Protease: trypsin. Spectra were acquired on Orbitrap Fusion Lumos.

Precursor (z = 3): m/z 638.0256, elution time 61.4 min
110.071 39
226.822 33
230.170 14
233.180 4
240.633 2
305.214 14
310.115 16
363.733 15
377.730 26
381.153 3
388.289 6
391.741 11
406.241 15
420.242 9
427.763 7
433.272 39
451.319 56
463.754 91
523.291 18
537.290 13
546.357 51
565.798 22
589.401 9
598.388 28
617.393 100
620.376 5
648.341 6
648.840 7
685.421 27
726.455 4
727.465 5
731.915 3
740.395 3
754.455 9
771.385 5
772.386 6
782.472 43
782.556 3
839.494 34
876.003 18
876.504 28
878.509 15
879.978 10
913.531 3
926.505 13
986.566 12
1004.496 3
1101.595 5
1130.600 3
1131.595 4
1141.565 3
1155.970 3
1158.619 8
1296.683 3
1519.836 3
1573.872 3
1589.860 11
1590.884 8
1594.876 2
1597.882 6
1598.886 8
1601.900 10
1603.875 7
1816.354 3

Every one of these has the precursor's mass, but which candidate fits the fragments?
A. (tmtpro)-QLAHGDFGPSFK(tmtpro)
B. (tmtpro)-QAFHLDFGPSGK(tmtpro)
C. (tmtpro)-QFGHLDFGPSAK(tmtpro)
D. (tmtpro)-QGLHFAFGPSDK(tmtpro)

(tmtpro)-QLAHGDFGPSFK(tmtpro), labeled A. The matched b and y ions number 22 for A, 3 for B, 3 for C and 3 for D.

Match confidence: 99%
Assignments:
110.071,imm H
305.214,tag ion
310.115,int HGD
377.730,b4²⁺
381.153,int AHGD
391.741,y4²⁺
406.241,b5²⁺
433.272,b1
451.319,y1
463.754,b6²⁺
537.290,b7²⁺
546.357,b2
565.798,b8²⁺
589.401,a3
598.388,y2
617.393,b3
648.341,y9²⁺
648.840,b10-H2O²⁺
685.421,y3
726.455,a4
740.395,y11²⁺
754.455,b4
782.472,y4
839.494,y5
926.505,b6
986.566,y6
1101.595,y7
1130.600,b8
1131.595,b8 isotope
1158.619,y8